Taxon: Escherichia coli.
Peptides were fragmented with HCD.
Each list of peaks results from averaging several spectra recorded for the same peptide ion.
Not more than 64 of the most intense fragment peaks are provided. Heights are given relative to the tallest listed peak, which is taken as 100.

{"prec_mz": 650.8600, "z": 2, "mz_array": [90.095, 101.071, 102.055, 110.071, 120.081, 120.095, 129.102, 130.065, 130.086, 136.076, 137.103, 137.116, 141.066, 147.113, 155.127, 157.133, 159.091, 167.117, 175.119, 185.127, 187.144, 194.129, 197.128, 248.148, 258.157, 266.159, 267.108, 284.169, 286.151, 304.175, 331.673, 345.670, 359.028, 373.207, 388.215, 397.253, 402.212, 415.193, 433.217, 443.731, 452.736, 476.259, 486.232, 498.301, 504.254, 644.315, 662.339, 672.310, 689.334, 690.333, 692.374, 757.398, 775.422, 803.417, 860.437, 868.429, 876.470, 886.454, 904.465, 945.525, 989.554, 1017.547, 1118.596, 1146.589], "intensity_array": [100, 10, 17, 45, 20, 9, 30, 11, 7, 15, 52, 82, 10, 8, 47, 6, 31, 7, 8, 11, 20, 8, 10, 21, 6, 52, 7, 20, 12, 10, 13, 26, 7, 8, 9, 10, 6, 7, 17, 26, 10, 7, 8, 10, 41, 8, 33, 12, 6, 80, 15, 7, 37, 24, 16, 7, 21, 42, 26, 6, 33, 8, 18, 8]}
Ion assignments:
y1 +K(+8) 155.127
y2 +E 284.169
y3 +L 397.253
y4 +T 498.301
b2 +R(+10)H 304.175
b3 +E 433.217
b4 +A 504.254
b5 +W 690.333
b5++ 345.670
b6 +I 803.417
b6++ 402.212
b7 +T 904.465
b7++ 452.736
b8 +L 1017.547
b9 +E 1146.589
y1-H2O 137.116
y2-H2O 266.159
b7-H2O 886.454
b7-H2O++ 443.731
a4 476.259
a5 662.339
a6 775.422
a7 876.470
a8 989.554
a9 1118.596
int(HE) 267.108
immonium E 102.055
immonium H 110.071
immonium W 159.091
Match: R(+10)HEAWITLEK(+8)
Estimated confidence: 99%
Calculated monoisotopic mass: 1299.7054 Da; Bonds covered: 8 of 9; Order not shown by the fragments: R1-H2